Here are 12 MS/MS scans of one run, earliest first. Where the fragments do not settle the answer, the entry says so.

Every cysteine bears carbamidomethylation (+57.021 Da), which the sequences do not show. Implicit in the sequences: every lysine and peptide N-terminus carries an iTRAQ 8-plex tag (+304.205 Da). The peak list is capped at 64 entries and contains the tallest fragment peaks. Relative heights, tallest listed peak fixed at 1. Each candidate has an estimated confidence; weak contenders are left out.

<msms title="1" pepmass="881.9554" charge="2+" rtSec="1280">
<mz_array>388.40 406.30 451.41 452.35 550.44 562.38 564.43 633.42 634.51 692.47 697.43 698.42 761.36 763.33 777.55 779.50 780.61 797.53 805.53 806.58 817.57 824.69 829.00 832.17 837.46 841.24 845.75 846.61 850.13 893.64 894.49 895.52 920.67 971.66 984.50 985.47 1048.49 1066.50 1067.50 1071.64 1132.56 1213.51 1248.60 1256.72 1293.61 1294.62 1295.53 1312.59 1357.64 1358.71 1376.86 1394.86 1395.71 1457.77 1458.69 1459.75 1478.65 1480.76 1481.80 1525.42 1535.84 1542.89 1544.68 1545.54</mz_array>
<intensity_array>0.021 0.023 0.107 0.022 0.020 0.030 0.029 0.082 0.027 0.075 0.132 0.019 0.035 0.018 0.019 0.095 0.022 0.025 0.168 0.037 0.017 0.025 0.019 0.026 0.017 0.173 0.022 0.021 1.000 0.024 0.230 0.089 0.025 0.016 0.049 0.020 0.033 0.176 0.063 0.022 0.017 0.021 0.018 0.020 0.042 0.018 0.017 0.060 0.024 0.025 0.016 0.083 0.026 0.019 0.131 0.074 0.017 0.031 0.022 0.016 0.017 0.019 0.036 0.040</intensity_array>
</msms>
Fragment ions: {"406.30": "b1", "451.41": "y1", "452.35": "y1 M+1", "550.44": "y2", "564.43": "b3", "692.47": "b4", "697.43": "y3", "698.42": "y3 M+1", "761.36": "b5-H2O", "779.50": "b5", "780.61": "b5 M+1", "894.49": "b6", "895.52": "b6 M+1", "984.50": "y6", "985.47": "y6 M+1", "1048.49": "b8-H2O", "1066.50": "b8", "1067.50": "b8 M+1", "1071.64": "y7", "1213.51": "b9", "1256.72": "y9", "1312.59": "b10", "1357.64": "y10", "1358.71": "y10 M+1"}
Match: TTGQSN(+0.98)GDM(+15.99)VK
Chance of being right: 0.95

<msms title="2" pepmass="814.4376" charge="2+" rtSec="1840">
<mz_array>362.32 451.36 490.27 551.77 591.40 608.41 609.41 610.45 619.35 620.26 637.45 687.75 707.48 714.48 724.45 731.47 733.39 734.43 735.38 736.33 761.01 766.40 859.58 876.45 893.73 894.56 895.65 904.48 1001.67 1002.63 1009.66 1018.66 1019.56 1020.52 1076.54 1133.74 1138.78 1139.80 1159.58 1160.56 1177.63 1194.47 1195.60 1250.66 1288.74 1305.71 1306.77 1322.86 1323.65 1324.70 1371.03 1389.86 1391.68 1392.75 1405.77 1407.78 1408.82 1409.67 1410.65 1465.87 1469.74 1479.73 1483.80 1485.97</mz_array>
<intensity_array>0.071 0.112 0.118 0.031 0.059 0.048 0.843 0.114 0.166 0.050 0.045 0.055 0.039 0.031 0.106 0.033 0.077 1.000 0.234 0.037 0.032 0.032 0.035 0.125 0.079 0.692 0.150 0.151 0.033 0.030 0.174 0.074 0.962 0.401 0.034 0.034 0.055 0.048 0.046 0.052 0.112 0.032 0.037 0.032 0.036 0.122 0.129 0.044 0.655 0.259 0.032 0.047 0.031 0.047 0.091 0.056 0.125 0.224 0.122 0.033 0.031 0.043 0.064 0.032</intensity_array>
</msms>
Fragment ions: {"362.32": "b1", "451.36": "y1", "490.27": "b2", "609.41": "y3", "610.45": "y3 M+1", "619.35": "b3", "620.26": "b3 M+1", "707.48": "y4-NH3", "724.45": "y4", "734.43": "b4", "735.38": "b4 M+1", "876.45": "y6-H2O or a6", "894.56": "y6", "895.65": "y6 M+1", "904.48": "b6", "1001.67": "b7-H2O", "1009.66": "y7", "1019.56": "b7", "1020.52": "b7 M+1", "1076.54": "b8", "1159.58": "b9-H2O", "1160.56": "b9-NH3", "1177.63": "b9"}
Match: GQEN(+0.98)GLDGTK
Chance of being right: 0.99

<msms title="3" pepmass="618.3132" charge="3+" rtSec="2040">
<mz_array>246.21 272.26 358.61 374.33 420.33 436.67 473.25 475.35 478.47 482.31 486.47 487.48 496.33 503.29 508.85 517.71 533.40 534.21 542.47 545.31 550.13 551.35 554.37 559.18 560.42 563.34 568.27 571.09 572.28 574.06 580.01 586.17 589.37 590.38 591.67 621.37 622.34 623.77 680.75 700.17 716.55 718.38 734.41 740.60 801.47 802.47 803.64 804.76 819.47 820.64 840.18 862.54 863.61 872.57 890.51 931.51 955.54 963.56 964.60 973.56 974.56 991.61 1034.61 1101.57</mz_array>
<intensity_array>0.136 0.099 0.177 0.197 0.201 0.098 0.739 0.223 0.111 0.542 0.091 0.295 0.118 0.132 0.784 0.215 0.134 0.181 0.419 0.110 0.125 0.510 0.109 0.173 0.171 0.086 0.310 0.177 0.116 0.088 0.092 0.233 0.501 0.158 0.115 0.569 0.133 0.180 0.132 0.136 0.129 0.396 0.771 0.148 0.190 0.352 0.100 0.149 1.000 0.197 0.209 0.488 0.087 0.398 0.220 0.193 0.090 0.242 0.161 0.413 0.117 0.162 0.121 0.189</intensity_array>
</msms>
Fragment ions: {"246.21": "y2", "374.33": "y3", "420.33": "b1", "475.35": "y4", "496.33": "y9^2", "508.85": "b7-H2O^2", "568.27": "b8^2", "589.37": "y5", "590.38": "y5 M+1", "621.37": "b3", "622.34": "b3 M+1", "718.38": "y6", "734.41": "b4", "740.60": "b11^2", "801.47": "y7-H2O", "804.76": "b12^2", "819.47": "y7", "820.64": "y7 M+1", "840.18": "b13^2", "862.54": "b5", "863.61": "b5 M+1", "890.51": "y8", "963.56": "b6", "964.60": "b6 M+1", "991.61": "y9", "1034.61": "b7"}
Match: N(+0.98)NSLQTATENTQAR
Chance of being right: 0.55
Other contenders: NN(+0.98)SLQTATENTQAR (confidence 0.45)
The peaks do not settle the modification site.

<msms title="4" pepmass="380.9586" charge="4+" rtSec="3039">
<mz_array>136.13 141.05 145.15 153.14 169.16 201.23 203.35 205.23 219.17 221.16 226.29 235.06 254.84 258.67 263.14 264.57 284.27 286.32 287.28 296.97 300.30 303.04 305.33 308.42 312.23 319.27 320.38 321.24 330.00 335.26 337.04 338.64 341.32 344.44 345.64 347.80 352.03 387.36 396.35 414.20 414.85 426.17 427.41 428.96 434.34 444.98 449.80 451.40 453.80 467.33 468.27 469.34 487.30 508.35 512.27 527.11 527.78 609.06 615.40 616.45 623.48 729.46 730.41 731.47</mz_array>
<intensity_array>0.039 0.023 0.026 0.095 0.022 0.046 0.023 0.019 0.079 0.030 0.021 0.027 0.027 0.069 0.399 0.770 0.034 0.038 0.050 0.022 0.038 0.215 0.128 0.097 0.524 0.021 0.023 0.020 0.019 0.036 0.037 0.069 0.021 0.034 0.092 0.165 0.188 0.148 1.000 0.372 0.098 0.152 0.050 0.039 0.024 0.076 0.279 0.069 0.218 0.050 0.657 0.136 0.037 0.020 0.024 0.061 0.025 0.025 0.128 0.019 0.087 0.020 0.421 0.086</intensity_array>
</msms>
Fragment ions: {"136.13": "Y immonium", "308.42": "b2^2", "312.23": "y3^2", "347.80": "y4^2", "396.35": "y5^2", "414.20": "b4^2", "449.80": "b5^2", "451.40": "y1", "453.80": "y6^2", "468.27": "b1", "469.34": "b1 M+1", "508.35": "y2", "615.40": "b2", "616.45": "b2 M+1", "623.48": "y3", "730.41": "b3", "731.47": "b3 M+1"}
Match: YFDPAN(+0.98)GK
Chance of being right: 0.99

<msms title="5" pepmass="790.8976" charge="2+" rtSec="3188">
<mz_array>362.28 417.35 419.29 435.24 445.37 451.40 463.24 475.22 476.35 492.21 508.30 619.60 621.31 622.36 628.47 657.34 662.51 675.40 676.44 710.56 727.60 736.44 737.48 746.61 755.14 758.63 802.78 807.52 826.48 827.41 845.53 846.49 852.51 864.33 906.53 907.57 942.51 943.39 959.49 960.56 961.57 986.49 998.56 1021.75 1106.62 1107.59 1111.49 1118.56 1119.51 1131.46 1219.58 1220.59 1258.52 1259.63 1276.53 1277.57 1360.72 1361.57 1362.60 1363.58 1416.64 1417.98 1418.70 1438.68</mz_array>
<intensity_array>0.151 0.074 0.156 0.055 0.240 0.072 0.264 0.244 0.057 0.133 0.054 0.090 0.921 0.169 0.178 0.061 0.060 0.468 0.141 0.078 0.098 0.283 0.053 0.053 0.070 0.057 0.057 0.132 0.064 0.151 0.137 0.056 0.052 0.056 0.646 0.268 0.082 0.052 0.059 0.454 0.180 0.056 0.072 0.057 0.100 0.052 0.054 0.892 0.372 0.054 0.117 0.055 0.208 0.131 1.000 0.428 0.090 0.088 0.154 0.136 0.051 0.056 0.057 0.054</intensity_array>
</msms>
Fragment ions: {"362.28": "b1", "435.24": "a2", "445.37": "b2-H2O", "463.24": "b2", "475.22": "y3-NH3", "476.35": "y3-NH3 M+1", "492.21": "y3", "621.31": "y4", "622.36": "y4 M+1", "657.34": "b4-H2O", "675.40": "b4", "676.44": "b4 M+1", "736.44": "y5", "737.48": "y5 M+1", "807.52": "y6", "827.41": "b6-H2O", "845.53": "b6", "846.49": "b6 M+1", "906.53": "y7", "907.57": "y7 M+1", "942.51": "b7-H2O", "943.39": "b7-H2O M+1", "960.56": "b7", "961.57": "b7 M+1", "1118.56": "y9", "1119.51": "y9 M+1", "1219.58": "y10", "1220.59": "y10 M+1"}
Match: GTPDVADEW(+31.99)VR
Chance of being right: 0.85
Other contenders: other (confidence 0.15)

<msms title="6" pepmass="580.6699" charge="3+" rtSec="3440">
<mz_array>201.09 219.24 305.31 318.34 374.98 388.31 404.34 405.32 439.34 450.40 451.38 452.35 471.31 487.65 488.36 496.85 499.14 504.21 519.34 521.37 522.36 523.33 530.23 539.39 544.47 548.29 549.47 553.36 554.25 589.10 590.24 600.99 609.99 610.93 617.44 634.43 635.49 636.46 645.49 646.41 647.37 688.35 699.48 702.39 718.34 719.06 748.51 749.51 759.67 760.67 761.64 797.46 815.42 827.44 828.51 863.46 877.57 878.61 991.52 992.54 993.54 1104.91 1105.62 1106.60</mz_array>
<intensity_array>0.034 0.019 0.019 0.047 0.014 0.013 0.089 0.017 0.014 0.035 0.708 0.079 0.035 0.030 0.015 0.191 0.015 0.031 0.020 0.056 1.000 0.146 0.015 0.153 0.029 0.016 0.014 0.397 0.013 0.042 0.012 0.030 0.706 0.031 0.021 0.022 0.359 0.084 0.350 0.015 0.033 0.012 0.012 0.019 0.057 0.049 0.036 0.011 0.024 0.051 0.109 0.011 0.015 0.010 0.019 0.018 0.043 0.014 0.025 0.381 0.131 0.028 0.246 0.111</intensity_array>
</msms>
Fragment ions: {"318.34": "y3^2", "404.34": "b1", "405.32": "b1 M+1", "451.38": "y1", "452.35": "y1 M+1", "496.85": "y6^2 or b6^2", "519.34": "b2", "522.36": "y2", "523.33": "y2 M+1", "544.47": "b7-H2O^2", "553.36": "b7^2", "600.99": "b8-H2O^2", "609.99": "b8^2", "617.44": "y3-H2O", "635.49": "y3", "636.46": "y3 M+1", "645.49": "b9^2", "647.37": "b3", "877.57": "b5", "878.61": "b5 M+1", "992.54": "b6", "993.54": "b6 M+1", "1105.62": "b7", "1106.60": "b7 M+1"}
Match: VDQTEDILAK
Chance of being right: 0.99

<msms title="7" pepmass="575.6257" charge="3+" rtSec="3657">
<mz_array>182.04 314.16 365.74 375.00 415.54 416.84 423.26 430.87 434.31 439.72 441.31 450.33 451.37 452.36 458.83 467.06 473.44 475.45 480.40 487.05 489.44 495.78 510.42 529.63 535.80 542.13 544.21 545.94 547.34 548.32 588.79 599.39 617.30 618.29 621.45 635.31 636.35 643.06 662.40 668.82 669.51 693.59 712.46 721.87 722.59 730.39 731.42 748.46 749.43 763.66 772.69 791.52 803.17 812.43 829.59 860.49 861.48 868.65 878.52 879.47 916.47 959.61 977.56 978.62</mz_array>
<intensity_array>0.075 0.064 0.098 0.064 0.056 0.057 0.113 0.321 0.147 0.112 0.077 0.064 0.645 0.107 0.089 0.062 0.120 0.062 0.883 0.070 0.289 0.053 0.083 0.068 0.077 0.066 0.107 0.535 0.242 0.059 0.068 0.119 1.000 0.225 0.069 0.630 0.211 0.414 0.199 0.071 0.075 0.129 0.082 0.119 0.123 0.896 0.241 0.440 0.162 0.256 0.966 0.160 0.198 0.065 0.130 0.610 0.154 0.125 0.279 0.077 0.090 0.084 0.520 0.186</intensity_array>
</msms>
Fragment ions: {"182.04": "y1", "365.74": "y7-H2O^2", "375.00": "y7^2", "423.26": "y4-H2O", "434.31": "b1", "441.31": "y4", "458.83": "y9-H2O^2", "480.40": "b6-H2O^2", "489.44": "b6^2", "545.94": "b7^2", "547.34": "b2", "548.32": "b2 M+1", "635.31": "y6", "636.35": "y6 M+1", "643.06": "b9^2", "662.40": "b3", "693.59": "b10^2", "721.87": "b11^2", "748.46": "y7", "749.43": "y7 M+1", "763.66": "b12-H2O^2", "772.69": "b12^2", "791.52": "b4", "860.49": "b5-H2O", "861.48": "b5-H2O M+1", "878.52": "b5", "879.47": "b5 M+1", "916.47": "y9-H2O", "977.56": "b6", "978.62": "b6 M+1"}
Match: EIDESVLGHTGTY
Chance of being right: 0.99

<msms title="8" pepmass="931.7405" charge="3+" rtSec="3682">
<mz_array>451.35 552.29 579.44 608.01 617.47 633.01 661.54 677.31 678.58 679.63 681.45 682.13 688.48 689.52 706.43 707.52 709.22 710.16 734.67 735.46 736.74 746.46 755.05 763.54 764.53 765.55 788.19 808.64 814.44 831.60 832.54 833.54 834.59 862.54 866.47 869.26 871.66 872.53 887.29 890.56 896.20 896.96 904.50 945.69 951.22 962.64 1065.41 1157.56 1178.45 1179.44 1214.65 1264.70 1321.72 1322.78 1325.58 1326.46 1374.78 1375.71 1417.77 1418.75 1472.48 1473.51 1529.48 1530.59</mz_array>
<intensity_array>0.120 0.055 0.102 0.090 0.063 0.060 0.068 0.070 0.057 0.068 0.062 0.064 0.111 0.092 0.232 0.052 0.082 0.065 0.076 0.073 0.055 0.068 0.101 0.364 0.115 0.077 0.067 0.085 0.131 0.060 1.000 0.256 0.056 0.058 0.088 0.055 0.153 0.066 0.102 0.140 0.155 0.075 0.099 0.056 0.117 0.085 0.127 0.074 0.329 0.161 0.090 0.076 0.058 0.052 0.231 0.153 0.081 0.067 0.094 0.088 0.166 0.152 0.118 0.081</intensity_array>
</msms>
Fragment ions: {"617.47": "y5", "677.31": "y13^2", "688.48": "y6", "755.05": "b13-H2O^2", "763.54": "b13^2", "890.56": "y8"}
Match: VAPSGAM(+15.99)SDSESSSSDSSDAEELAR as its M+1 isotope
Chance of being right: 0.50
Other contenders: VAP(+15.99)SGAMSDSESSSSDSSDAEELAR as its M+1 isotope (confidence 0.10); other (confidence 0.40)
The peaks do not settle the modification site.

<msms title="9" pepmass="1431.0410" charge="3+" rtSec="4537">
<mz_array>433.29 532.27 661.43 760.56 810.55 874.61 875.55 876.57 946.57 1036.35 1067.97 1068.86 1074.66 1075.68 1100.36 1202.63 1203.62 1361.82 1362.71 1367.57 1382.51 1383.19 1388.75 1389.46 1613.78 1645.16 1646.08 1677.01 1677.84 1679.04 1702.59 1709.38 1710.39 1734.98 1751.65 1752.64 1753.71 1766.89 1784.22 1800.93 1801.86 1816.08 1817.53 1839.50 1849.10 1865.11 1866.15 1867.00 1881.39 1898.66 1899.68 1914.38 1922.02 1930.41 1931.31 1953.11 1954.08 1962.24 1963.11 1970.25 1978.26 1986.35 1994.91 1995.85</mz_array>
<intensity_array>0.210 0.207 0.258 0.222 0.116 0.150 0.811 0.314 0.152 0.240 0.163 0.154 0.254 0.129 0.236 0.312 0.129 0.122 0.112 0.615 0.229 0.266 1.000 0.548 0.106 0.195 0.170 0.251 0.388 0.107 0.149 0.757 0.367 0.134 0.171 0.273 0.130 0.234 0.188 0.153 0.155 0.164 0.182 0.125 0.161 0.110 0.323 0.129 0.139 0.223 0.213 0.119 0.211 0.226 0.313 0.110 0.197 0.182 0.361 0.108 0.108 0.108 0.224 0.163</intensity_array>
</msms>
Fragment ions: {"433.29": "b1", "532.27": "b2", "661.43": "b3", "760.56": "b4", "875.55": "b5", "876.57": "b5 M+1", "946.57": "b6", "1074.66": "b7", "1075.68": "b7 M+1", "1100.36": "y16^2", "1202.63": "b8", "1203.62": "b8 M+1", "1816.08": "y28^2", "1839.50": "b29^2", "1865.11": "b13", "1930.41": "y30^2"}
Match: QVEVDAQQCM(+15.99)LEILDTAGTEQFTAMRDLYM(+31.99)K
Chance of being right: 0.20
Other contenders: QVEVDAQQCM(+15.99)LEILDTAGTEQFTAM(+31.99)RDLYMK (confidence 0.10); QVEVDAQQCMLEILDTAGTEQFTAM(+31.99)RDLYM(+15.99)K (confidence 0.05); other (confidence 0.65)
The peaks do not settle the modification site.

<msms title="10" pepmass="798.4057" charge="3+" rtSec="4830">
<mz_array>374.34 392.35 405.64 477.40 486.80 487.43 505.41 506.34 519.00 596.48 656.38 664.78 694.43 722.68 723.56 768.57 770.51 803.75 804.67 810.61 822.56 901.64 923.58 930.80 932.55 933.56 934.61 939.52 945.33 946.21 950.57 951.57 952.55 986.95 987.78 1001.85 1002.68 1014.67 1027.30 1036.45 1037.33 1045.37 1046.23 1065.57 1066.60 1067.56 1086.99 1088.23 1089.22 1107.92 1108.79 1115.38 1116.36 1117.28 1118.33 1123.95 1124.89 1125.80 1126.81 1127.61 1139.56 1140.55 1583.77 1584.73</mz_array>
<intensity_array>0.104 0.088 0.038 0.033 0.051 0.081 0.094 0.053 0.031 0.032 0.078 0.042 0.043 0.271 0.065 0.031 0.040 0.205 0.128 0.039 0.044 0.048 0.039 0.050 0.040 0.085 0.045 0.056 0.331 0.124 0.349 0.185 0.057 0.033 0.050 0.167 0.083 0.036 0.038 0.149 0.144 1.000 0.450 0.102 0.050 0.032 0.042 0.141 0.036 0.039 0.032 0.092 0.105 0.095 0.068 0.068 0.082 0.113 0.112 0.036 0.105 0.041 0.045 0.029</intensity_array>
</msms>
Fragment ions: {"392.35": "b1", "477.40": "a2", "487.43": "b2-H2O", "505.41": "b2", "694.43": "y5", "722.68": "b10^2", "810.61": "b5", "822.56": "y6", "923.58": "b6", "932.55": "y7-H2O", "933.56": "y7-NH3", "934.61": "y7-NH3 M+1", "945.33": "y15^2", "950.57": "y7", "951.57": "y7 M+1", "1001.85": "y16^2", "1036.45": "b15^2", "1065.57": "y8", "1066.60": "y8 M+1", "1583.77": "y12", "1584.73": "y12 M+1"}
Match: SLPADILYEDQQCLVFR + a sodium ion in place of a proton (+21.982 Da) (site open)
Chance of being right: 0.90

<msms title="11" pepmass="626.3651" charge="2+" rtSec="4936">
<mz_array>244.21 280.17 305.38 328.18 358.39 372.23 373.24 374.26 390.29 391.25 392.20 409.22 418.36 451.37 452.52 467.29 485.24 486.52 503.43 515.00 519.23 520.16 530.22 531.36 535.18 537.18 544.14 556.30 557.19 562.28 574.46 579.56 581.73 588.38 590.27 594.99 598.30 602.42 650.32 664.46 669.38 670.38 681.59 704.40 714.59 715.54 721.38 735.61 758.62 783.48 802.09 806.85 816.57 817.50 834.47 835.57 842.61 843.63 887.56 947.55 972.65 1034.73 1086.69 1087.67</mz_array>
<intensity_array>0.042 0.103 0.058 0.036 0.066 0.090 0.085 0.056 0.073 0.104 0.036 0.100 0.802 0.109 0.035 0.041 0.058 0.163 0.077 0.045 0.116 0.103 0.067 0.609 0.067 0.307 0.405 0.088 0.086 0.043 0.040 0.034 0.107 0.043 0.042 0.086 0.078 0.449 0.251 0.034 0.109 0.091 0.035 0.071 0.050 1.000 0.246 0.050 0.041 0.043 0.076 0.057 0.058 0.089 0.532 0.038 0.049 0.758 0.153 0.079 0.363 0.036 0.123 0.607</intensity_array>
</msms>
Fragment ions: {"280.17": "y2", "390.29": "a1", "391.25": "y3-H2O", "409.22": "y3", "418.36": "b1", "503.43": "a2", "519.23": "y4-H2O", "531.36": "b2", "537.18": "y4", "574.46": "a3", "602.42": "b3", "650.32": "y5", "704.40": "y6-NH3", "715.54": "b4", "721.38": "y6", "817.50": "y7-NH3", "834.47": "y7", "835.57": "y7 M+1", "843.63": "b5", "972.65": "b6", "1086.69": "b7"}
Match: ILALQENF
Chance of being right: 0.99

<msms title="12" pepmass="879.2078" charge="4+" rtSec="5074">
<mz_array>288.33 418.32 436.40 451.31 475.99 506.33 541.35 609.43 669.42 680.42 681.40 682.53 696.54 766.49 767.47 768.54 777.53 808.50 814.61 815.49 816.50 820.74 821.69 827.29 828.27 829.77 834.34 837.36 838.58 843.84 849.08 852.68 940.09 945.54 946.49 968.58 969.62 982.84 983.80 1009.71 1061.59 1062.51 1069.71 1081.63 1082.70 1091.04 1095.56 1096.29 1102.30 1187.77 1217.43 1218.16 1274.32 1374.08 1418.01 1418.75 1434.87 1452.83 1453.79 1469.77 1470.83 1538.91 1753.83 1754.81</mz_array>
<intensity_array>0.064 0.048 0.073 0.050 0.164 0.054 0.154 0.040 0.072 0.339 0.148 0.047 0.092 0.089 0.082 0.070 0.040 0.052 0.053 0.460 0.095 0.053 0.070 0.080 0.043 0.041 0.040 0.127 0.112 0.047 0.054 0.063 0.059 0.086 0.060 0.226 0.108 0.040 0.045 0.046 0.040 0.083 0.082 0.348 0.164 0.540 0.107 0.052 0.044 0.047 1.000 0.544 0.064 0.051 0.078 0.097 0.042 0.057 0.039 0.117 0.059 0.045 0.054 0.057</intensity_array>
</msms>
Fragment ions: {"506.33": "b2", "541.35": "b7^2", "669.42": "b3", "680.42": "y6", "681.40": "y6 M+1", "827.29": "b12-H2O^2 or a5", "837.36": "b5-H2O", "968.58": "b6", "969.62": "b6 M+1", "1061.59": "y15^2", "1081.63": "b7", "1082.70": "b7 M+1", "1095.56": "y7-NH3", "1217.43": "y18^2", "1374.08": "y21^2", "1418.01": "b19^2", "1538.91": "b11-NH3"}
Match: SNYVSLLPDVYDW(+31.99)PESSLKPPQIPE
Chance of being right: 0.30
Other contenders: other (confidence 0.70)

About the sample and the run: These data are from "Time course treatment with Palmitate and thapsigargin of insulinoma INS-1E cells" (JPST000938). Species sampled: Rattus rattus. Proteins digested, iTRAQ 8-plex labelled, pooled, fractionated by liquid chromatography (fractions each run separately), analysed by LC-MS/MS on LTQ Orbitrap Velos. Sample conditions: material: INS-1E insulinoma cells; strain: INS-1E. Peptides were produced with trypsin as the protease. Fragmentation by CID; spectra measured on LTQ Orbitrap Velos. The fragment scans are low resolution (about ±0.5 m/z).